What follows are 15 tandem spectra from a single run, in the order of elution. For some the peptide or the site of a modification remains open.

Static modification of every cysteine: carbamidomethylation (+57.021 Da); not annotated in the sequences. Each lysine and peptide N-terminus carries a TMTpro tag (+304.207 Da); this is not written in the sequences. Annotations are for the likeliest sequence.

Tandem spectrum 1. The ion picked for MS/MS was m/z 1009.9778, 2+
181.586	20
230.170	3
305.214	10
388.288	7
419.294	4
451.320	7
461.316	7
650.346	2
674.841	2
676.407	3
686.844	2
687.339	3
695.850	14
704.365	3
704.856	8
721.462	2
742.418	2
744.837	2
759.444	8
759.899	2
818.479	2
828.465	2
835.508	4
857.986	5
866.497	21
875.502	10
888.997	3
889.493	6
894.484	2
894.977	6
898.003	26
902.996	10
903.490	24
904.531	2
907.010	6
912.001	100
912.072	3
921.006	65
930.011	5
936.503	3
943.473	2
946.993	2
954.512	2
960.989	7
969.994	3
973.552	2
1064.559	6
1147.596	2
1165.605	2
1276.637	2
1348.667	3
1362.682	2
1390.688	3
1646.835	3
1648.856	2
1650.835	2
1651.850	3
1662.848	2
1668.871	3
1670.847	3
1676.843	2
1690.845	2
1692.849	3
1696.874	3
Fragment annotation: y1 +K = 451.320, y3 +NR = 721.462, y4 +N = 835.508, b1 +R = 461.316, y4-17 = 818.479, y5-98 = 904.531, y6-98 = 1064.559, y7-98 = 1165.605, b4-98 = 759.444, p-98(2+) = 960.989, tag ion = 305.214
Potential peptides:
1) RS[Phospho]QTCS[Phospho]NNRK | 60%
2) RSQT[Phospho]CS[Phospho]NNRK | 30%
Localization is not certain.

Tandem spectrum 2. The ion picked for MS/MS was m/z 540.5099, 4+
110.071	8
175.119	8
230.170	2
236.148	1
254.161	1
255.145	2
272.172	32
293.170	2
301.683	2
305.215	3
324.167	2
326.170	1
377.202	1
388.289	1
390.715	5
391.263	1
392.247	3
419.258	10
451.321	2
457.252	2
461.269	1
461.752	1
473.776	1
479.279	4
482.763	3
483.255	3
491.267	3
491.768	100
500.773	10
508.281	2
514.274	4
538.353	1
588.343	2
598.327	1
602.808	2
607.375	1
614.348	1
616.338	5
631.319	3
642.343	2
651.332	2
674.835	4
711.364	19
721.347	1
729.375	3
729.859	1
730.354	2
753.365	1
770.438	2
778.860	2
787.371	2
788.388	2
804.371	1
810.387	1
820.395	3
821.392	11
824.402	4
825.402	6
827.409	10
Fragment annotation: y1 +R = 175.119, y4 +PQG = 457.252, y5 +G = 514.274, y6 +H = 651.332, y6(2+) = 326.170, y7 +H = 788.388, y10(2+) +PYR = 602.808, y11(2+) +G = 631.319, y12(2+) +S = 674.835, b1 +N = 419.258, y13-18(2+) = 729.859, y13-17(2+) = 730.354, a1 = 391.263, imm H = 110.071, tag ion = 305.215
Potential peptides:
1) NPS[Phospho]QSGPYRHHGPQGR | 80%
2) NPSQS[Phospho]GPYRHHGPQGR | 15%
Localization is not certain.

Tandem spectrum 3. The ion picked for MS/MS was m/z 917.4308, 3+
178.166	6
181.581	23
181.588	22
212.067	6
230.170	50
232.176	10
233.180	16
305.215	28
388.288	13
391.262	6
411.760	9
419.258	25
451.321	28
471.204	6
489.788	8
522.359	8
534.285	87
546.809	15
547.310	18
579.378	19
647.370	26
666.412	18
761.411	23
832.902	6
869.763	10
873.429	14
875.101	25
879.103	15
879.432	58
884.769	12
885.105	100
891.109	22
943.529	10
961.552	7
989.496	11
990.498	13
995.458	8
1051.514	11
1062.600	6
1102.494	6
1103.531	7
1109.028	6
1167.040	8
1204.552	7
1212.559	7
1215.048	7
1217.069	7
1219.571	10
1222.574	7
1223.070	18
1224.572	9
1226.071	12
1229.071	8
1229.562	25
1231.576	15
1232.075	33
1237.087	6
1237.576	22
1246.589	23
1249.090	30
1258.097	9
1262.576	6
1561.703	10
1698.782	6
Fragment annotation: y1 +K = 451.321, y2 +A = 522.359, y3 +G = 579.378, y4 +S = 666.412, y5(2+) +R = 411.760, b1 +N = 419.258, b2 +D = 534.285, b3 +L = 647.370, b4 +N = 761.411, b6 +NN = 989.496, y7-98(2+) = 489.788, y8-98(2+) = 546.809, a1 = 391.262, p-98(3+) = 884.769, tag ion = 305.215, y8-98(2+) 13C = 547.310, b6 13C = 990.498
Potential peptides:
1) NDLNNNNNDNNNS[Phospho]SRSGAK | 90%
2) NDLNNNNNDNNNSS[Phospho]RSGAK | 10%
Localization is not certain.

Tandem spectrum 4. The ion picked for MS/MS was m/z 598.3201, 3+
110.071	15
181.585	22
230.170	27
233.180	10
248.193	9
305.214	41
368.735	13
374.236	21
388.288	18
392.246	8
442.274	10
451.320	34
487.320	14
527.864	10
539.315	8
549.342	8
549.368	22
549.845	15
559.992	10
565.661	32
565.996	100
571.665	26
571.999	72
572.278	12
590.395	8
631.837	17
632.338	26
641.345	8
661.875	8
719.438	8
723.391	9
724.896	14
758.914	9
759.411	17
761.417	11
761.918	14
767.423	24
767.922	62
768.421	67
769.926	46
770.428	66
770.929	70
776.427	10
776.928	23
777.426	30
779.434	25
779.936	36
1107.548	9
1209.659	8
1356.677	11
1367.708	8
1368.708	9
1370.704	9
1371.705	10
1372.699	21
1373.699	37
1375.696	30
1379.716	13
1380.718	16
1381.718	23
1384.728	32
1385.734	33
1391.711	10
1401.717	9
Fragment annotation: y1 +K = 451.320, y3(2+) +ER = 368.735, y8 = 1401.717, b1 +S = 392.246, y2-17 = 590.395, y3-17 = 719.438, b2-18 = 487.320, p-98(3+) = 565.661, tag ion = 305.214
Potential peptides:
1) SIT[Phospho]NQEERK | 65%
2) S[Phospho]ITNQEERK | 20%
Localization is not certain.

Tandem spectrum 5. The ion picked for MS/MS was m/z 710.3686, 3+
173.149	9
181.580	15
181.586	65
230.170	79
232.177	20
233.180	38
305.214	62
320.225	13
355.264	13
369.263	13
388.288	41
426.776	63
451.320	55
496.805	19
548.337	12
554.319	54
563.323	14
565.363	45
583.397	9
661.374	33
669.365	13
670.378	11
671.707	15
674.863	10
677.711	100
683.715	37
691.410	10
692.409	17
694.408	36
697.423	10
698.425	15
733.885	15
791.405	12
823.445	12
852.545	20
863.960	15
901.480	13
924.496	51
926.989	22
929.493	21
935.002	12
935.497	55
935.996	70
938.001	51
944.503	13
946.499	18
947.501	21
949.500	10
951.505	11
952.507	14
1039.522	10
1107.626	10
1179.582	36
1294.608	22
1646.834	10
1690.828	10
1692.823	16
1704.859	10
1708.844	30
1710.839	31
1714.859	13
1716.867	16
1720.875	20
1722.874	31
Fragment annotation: y1 +K = 451.320, y2 +N = 565.363, y3 +E = 694.408, y4 +E = 823.445, y5 +T = 924.496, y6 +D = 1039.522, b1(2+) +K = 369.263, b2 +D = 852.545, b2(2+) = 426.776, y2-17 = 548.337, y8-98 = 1179.582, y9-98 = 1294.608, b4-98(2+) = 496.805, b5-98 = 1107.626, b5-98(2+) = 554.319, b7-98(2+) = 669.365, b8-98(2+) = 733.885, p-98(3+) = 677.711, tag ion = 305.214
Potential peptides:
1) KDAS[Phospho]DTEENK | 99%

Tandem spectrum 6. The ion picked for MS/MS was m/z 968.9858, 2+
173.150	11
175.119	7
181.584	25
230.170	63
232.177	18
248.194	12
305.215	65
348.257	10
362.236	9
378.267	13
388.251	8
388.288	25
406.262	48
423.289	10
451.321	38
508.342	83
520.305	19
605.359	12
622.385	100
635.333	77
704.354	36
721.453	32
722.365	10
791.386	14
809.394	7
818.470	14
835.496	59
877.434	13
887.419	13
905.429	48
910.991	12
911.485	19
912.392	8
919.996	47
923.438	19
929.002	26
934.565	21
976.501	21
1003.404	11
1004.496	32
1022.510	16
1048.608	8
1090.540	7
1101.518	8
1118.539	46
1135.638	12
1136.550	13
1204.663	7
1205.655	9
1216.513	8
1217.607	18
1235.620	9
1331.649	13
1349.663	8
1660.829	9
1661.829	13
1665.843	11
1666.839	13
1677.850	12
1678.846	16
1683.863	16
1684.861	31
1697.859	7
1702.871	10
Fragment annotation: y1 +K = 451.321, y2 +G = 508.342, y3 +N = 622.385, y4 +V = 721.453, y5 +N = 835.496, y6 +V = 934.565, y7 +N = 1048.608, b1 +T = 406.262, b2 +N = 520.305, b3 +D = 635.333, b4 +S = 722.365, b6 +S[Phospho]N = 1003.404, b8 +VN = 1216.513, y3-17 = 605.359, y5-17 = 818.470, y9-98 = 1204.663, b4-18 = 704.354, b5-98 = 791.386, b6-98 = 905.429, b7-98 = 1004.496, b8-98 = 1118.539, b9-98 = 1217.607, b10-98 = 1331.649, a1 = 378.267, p-98(2+) = 919.996, tag ion = 305.215
Potential peptides:
1) TNDSS[Phospho]NVNVNGK | 55%
2) TNDS[Phospho]SNVNVNGK | 40%
Localization is not certain.

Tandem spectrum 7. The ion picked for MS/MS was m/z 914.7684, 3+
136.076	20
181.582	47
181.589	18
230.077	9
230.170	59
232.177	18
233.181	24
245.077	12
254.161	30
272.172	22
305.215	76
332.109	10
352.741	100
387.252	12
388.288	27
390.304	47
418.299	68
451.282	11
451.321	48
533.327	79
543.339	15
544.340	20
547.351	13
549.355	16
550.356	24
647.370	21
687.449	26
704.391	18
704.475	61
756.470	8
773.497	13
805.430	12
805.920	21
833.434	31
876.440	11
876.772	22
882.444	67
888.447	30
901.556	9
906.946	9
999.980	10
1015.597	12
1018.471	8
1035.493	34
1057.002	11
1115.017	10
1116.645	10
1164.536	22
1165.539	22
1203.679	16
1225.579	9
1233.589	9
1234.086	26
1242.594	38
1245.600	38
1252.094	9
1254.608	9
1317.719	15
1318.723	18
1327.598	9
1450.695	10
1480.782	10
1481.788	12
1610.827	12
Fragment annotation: y1 +K = 451.321, y3 +PR = 704.475, y3(2+) = 352.741, b1 +I = 418.299, b2 +D = 533.327, b3 +N = 647.370, b4 +G = 704.391, b5 +E = 833.434, b7 +SD = 1035.493, b8 +E = 1164.536, b9 +Y = 1327.598, y3-17 = 687.449, y4-98 = 773.497, y4-98(2+) = 387.252, y5-98 = 901.556, y5-98(2+) = 451.282, y6-98 = 1015.597, y7-98 = 1116.645, y8-98 = 1203.679, y9-98 = 1317.719, y10-98 = 1480.782, b7-17 = 1018.471, a1 = 390.304, int. DN = 230.077, int. DE = 245.077, int. PR = 254.161, int. ESD = 332.109, imm Y = 136.076, tag ion = 305.215, b8 13C = 1165.539, y9-98 13C = 1318.723, y10-98 13C = 1481.788
Potential peptides:
1) IDNGESDEYNSTNQS[Phospho]PRK | 99%

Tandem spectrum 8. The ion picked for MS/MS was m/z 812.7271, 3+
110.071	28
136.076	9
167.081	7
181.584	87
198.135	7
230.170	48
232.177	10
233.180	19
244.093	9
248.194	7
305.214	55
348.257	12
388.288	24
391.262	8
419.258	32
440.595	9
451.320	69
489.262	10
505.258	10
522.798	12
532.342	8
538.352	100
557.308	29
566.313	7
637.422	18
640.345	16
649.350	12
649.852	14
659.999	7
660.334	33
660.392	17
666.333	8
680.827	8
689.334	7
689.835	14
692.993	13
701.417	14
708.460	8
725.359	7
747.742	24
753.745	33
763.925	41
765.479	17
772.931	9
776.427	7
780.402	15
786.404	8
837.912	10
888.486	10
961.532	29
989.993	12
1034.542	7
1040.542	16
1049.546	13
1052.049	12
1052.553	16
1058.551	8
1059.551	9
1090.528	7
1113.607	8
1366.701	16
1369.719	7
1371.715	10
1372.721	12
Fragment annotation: y1 +K = 451.320, y2 +S = 538.352, y3 +Y = 701.417, y5 +PY = 961.532, b1 +N = 419.258, b2 +I = 532.342, b5 +QNN = 888.486, b6(2+) +R = 522.798, b7-98 = 1113.607, b7-98(2+) = 557.308, b9-98(2+) = 689.334, a1 = 391.262, imm Y = 136.076, tag ion = 305.214
Potential peptides:
1) NIQNNRS[Phospho]PS[Phospho]PYYSK | 99%

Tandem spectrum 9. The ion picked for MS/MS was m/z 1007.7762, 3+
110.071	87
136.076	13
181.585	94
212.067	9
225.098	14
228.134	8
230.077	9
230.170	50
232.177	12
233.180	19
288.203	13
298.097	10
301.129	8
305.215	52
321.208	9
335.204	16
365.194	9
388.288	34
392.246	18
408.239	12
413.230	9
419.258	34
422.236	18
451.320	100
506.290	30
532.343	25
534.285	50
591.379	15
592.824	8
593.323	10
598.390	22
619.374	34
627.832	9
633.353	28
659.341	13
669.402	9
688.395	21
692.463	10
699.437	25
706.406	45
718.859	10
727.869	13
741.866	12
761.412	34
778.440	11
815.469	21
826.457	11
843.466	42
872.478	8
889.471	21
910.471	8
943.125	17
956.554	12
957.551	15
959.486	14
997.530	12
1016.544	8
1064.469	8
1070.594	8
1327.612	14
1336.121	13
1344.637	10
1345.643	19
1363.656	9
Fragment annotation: y1 +K = 451.320, y2 +F = 598.390, y3 +T = 699.437, b1 +S = 392.246, b2 +N = 506.290, b3 +I = 619.374, b4 +S = 706.406, b5 +H = 843.466, b5(2+) = 422.236, b6 +I = 956.554, b7 +N = 1070.594, b8(2+) +N = 592.824, y6-98 = 997.530, b4-18 = 688.395, b5-18(2+) = 413.230, a3 = 591.379, a5 = 815.469, int. HIN = 365.194, imm H = 110.071, imm Y = 136.076, tag ion = 305.215, b8(2+) 13C = 593.323
Potential peptides:
1) SNISHINNCHYS[Phospho]DS[Phospho]NDTFK | 55%
2) SNISHINNCHY[Phospho]SDS[Phospho]NDTFK | 35%
3) SNISHINNCHY[Phospho]S[Phospho]DSNDTFK | 10%
Localization is not certain.

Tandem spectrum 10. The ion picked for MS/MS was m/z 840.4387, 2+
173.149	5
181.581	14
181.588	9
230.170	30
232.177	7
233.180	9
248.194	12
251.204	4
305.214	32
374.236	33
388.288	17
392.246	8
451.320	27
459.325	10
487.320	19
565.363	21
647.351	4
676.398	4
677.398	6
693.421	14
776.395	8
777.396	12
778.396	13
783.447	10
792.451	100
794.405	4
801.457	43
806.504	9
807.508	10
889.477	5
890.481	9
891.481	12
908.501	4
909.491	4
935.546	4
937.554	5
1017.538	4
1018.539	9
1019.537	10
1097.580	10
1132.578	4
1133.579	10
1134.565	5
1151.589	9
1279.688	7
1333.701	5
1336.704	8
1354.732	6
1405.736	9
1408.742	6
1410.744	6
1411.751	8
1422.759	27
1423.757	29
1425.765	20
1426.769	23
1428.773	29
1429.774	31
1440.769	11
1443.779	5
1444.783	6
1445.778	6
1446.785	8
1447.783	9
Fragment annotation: y1 +K = 451.320, y2 +N = 565.363, y3 +Q = 693.421, y4 +L = 806.504, y5 +E = 935.546, y3-17 = 676.398, b2-98 = 487.320, b3-98 = 647.351, b4-98 = 776.395, b5-98 = 889.477, b6-98 = 1017.538, tag ion = 305.214
Potential peptides:
1) S[Phospho]ICELQNK | 90%

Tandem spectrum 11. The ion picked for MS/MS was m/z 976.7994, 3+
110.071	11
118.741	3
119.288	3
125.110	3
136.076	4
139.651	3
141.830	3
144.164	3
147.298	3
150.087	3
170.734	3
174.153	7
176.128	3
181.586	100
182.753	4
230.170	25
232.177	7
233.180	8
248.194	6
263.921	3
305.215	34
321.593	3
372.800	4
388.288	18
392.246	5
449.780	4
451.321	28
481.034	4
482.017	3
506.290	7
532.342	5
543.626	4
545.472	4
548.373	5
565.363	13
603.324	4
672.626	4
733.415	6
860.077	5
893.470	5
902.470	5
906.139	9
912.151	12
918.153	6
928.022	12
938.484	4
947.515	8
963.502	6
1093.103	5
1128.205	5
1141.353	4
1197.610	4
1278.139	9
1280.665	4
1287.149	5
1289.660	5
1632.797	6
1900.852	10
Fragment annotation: y1 +K = 451.321, y2 +N = 565.363, b1 +S = 392.246, b2 +N = 506.290, b4 +IN = 733.415, b6 +VD = 947.515, imm Y = 136.076, tag ion = 305.215
Potential peptides:
1) SNINVDKS[Phospho]YT[Phospho]NDEDNK | 40%
2) SNINVDKS[Phospho]Y[Phospho]TNDEDNK | 25%
3) SNINVDKSY[Phospho]T[Phospho]NDEDNK | 20%
Localization is not certain.

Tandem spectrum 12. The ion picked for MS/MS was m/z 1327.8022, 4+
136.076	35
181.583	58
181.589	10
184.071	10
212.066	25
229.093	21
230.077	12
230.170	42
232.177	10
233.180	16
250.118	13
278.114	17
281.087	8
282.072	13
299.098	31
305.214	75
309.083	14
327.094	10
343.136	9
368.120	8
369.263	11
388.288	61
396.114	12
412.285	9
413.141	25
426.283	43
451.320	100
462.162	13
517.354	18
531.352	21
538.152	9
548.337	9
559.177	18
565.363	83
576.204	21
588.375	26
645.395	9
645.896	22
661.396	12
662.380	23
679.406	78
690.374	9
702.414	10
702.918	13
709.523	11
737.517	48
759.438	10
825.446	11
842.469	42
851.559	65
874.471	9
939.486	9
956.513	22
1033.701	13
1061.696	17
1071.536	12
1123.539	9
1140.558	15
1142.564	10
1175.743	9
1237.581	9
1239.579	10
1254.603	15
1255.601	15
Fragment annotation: y1 +K = 451.320, y2 +N = 565.363, y3 +N = 679.406, y4 +Y = 842.469, y5 +N = 956.513, y6 +D = 1071.536, b1 +K = 737.517, b1(2+) = 369.263, b2 +N = 851.559, b2(2+) = 426.283, b4 +PL = 1061.696, b4(2+) = 531.352, b5 +N = 1175.743, b5(2+) = 588.375, b6(2+) +N = 645.395, b7(2+) +N = 702.414, b8(2+) +N = 759.438, y2-17 = 548.337, y3-18 = 661.396, y3-17 = 662.380, y4-17 = 825.446, y5-17 = 939.486, y7-98 = 1140.558, y8-98 = 1254.603, a1 = 709.523, a4 = 1033.701, int. NN = 229.093, int. ND = 230.077, int. NY-28 = 250.118, int. NY = 278.114, int. NNN = 343.136, imm Y = 136.076, tag ion = 305.214, b7(2+) 13C = 702.918, y8-98 13C = 1255.601
Potential peptides:
1) KNPLNNNNNDDDDNNNDDNNNNYNS[Phospho]DNYNS[Phospho]DNYNNK | 70%
2) KNPLNNNNNDDDDNNNDDNNNNY[Phospho]NSDNYNS[Phospho]DNYNNK | 15%
3) other | 15%
Localization is not certain.

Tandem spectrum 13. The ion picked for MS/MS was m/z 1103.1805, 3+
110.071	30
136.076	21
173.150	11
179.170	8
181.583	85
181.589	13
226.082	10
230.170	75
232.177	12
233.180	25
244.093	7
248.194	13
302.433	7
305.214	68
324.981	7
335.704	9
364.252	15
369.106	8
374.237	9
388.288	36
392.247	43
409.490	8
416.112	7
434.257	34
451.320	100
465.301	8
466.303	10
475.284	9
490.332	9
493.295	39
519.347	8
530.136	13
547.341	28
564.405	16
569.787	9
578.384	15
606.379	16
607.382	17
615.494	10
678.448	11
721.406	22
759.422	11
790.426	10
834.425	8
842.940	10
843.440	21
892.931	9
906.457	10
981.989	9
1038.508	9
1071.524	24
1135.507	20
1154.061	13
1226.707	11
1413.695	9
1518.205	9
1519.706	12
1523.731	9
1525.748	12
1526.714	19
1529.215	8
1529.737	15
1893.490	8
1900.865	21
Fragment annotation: y1 +K = 451.320, y2 +I = 564.405, y3 +N = 678.448, b1 +S = 392.247, b2 +T = 493.295, b3 +L = 606.379, b4 +D = 721.406, b2-18 = 475.284, b5-98 = 790.426, b8-98 = 1135.507, a1 = 364.252, a2 = 465.301, a3 = 578.384, imm Y = 136.076, tag ion = 305.214
Potential peptides:
1) STLDS[Phospho]DDDIYDNTNENRNYNIK | 85%
2) other | 15%

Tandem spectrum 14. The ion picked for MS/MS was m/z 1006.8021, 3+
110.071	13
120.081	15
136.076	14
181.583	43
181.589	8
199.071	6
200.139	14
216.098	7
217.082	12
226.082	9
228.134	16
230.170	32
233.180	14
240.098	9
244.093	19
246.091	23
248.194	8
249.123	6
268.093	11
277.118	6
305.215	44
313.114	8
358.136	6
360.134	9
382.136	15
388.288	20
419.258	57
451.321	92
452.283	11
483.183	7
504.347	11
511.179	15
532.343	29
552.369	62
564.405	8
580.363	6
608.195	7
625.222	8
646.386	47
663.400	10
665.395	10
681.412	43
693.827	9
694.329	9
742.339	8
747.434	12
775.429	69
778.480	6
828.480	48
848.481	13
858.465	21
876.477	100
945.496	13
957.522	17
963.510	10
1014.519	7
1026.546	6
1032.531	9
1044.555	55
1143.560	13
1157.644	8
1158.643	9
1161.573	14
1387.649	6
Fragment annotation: y1 +K = 451.321, y2 +T = 552.369, y3 +E = 681.412, y4 +F = 828.480, y5 +E = 957.522, y6 +S = 1044.555, y7 +I = 1157.644, b1 +N = 419.258, b2 +I = 532.343, b3 +N = 646.386, b4 +E = 775.429, b5 +T = 876.477, b6 +S = 963.510, y3-18 = 663.400, y6-18 = 1026.546, b5-18 = 858.465, b6-18 = 945.496, b7-98 = 1032.531, b8-98 = 1161.573, a2 = 504.347, a4 = 747.434, a5 = 848.481, int. SE-18 = 199.071, int. IN-28 = 200.139, int. NE-28 = 216.098, int. SE = 217.082, int. NE-18 = 226.082, int. IN = 228.134, int. NE = 244.093, int. NM = 246.091, int. EF-28 = 249.123, int. EF = 277.118, int. NEN = 358.136, int. NMN = 360.134, imm F = 120.081, tag ion = 305.215, y7 13C = 1158.643
Potential peptides:
1) NINETSS[Phospho]ENENMNISEFETK | 90%
2) NINETS[Phospho]SENENMNISEFETK | 5%
Localization is not certain.

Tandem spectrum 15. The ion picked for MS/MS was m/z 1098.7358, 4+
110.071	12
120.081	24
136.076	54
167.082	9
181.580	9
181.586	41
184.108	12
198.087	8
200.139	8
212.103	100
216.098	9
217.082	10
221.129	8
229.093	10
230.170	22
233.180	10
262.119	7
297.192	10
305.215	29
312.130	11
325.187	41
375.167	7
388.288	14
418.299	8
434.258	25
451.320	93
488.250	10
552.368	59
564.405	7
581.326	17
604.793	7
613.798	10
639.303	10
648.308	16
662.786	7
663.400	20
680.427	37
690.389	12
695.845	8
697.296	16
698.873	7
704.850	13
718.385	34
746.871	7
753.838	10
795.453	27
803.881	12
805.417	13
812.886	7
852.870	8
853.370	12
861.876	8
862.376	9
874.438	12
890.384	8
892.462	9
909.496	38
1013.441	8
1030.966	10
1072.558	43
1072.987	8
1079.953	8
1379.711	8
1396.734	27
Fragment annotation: y1 +K = 451.320, y2 +T = 552.368, y3 +Q = 680.427, y4 +D = 795.453, y5 +N = 909.496, y6 +Y = 1072.558, y9 +PNI = 1396.734, y9(2+) = 698.873, b1 +E = 434.258, b2 +F = 581.326, b3 +H = 718.385, b4 +S = 805.417, b8(2+) = 662.786, y3-17 = 663.400, y5-17 = 892.462, y9-17 = 1379.711, b5-98 = 874.438, b8-98(2+) = 613.798, b9-98(2+) = 697.296, b10-98(2+) = 753.838, a3 = 690.389, int. PN-28 = 184.108, int. TN-18 = 198.087, int. PN = 212.103, int. TN = 216.098, int. TD = 217.082, int. NN = 229.093, int. FN = 262.119, int. PNI = 325.187, int. YPN = 375.167, int. YPNI = 488.250, imm H = 110.071, imm F = 120.081, imm Y = 136.076, tag ion = 305.215
Potential peptides:
1) EFHSS[Phospho]HTNS[Phospho]ITNGYTDTFNNTYPNIYNDQTK | 70%
2) EFHSSHT[Phospho]NS[Phospho]ITNGYTDTFNNTYPNIYNDQTK | 20%
3) EFHS[Phospho]SHTNS[Phospho]ITNGYTDTFNNTYPNIYNDQTK | 5%
Localization is not certain.

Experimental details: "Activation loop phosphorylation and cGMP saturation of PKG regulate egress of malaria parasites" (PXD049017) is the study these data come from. This one is from Plasmodium falciparum 3D7. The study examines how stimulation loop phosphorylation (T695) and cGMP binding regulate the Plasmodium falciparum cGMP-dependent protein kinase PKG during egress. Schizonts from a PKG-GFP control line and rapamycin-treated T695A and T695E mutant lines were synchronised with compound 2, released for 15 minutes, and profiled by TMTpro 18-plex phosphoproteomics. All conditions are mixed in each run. Experimental condition: strain: 3D7; material: schizonts; treatment: compound 2 for 2 h then washout for 15 min; extract: phosphopeptides (SMOAC TiO2 and Fe-NTA), high pH reversed-phase fraction; tmt mix: PKG-GFP control, pkg T695A and pkg T695E lines (rapamycin treated), 3 biological x 2 technical replicates; fraction: 4. Protein digestion was performed with trypsin. The mass spectrometer used was Orbitrap Eclipse, with HCD as the fragmentation method.